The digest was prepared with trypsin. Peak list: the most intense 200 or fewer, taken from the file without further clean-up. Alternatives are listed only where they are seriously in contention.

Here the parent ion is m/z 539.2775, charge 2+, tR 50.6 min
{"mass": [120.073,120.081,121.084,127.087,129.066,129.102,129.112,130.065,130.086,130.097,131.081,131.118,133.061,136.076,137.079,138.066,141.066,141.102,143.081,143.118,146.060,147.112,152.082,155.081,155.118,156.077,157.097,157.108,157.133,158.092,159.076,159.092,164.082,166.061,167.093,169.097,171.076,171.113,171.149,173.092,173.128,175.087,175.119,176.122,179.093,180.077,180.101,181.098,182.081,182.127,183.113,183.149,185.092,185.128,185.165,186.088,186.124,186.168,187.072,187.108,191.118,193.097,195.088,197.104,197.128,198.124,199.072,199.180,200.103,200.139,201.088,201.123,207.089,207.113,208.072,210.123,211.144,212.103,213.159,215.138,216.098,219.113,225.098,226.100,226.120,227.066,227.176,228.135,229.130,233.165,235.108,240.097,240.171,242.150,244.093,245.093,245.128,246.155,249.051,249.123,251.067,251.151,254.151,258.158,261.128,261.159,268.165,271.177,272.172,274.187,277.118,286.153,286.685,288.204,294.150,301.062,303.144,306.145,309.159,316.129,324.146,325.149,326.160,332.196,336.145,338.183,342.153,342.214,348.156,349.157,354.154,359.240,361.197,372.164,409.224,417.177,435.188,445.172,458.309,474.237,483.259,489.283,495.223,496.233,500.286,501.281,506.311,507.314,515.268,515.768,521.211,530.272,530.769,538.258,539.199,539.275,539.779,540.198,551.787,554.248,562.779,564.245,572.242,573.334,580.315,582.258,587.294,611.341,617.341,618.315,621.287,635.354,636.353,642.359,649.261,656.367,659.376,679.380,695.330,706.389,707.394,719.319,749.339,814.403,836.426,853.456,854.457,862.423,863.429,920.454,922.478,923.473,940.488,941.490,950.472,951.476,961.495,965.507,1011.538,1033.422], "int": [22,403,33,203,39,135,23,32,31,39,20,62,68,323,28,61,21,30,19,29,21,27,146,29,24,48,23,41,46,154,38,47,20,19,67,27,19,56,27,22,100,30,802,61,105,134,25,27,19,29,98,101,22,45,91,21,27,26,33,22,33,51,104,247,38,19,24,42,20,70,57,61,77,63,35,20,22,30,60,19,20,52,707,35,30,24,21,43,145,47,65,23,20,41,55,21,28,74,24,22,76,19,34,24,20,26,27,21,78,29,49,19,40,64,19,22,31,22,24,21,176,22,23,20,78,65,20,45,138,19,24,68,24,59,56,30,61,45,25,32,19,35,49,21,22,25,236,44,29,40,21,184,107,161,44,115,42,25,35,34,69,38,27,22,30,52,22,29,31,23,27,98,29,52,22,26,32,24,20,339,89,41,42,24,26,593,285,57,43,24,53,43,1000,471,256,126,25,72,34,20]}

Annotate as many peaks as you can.
120.081 (F immonium), 121.084 (F immonium 13C), 129.112 (R immonium), 157.108 (y1-H2O+), 157.133 (IA-CO internal), 158.092 (y1-NH3+), 173.092 (AE-CO internal), 175.119 (y1+), 176.122 (y1+ 13C), 185.128 (IA internal), 191.118 (FA-CO internal), 197.104 (a2+), 201.088 (AE internal), 207.089 (b2-H2O+), 207.113 (SF-CO internal), 219.113 (FA internal), 225.098 (b2+), 226.100 (b2+ 13C), 229.130 (y2-NH3+), 233.165 (FI-CO internal), 235.108 (SF internal), 246.155 (y2+), 249.123 (EF-CO internal), 261.159 (FI internal), 277.118 (EF internal), 306.145 (SFA internal), 332.196 (FIA internal), 342.214 (y3-NH3+), 348.156 (FAE internal), 349.157 (FAE internal 13C), 354.154 (b3-H2O+), 359.240 (y3+), 372.164 (b3+), 435.188 (SFAE internal), 489.283 (y4-NH3+), 495.223 (FAEF internal), 506.311 (y4+), 507.314 (y4+ 13C), 530.272 (parent-H2O++), 530.769 (parent-H2O++ 13C), 539.275 (parent++), 539.779 (parent++ 13C), 572.242 (b5+), 617.341 (y5-H2O+), 635.354 (y5+), 636.353 (y5+ 13C), 706.389 (y6+), 707.394 (y6+ 13C), 719.319 (b6+), 836.426 (y7-NH3+), 853.456 (y7+), 854.457 (y7+ 13C), 922.478 (y8-H2O+), 923.473 (y8-H2O+ 13C), 940.488 (y8+), 941.490 (y8+ 13C)

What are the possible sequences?
HSFAEFIAR
P(correct): 0.99

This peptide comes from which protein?
Myosin-VIIa (PTSG_01118, F2U0V3, Salpingoeca rosetta), residues 678 to 686.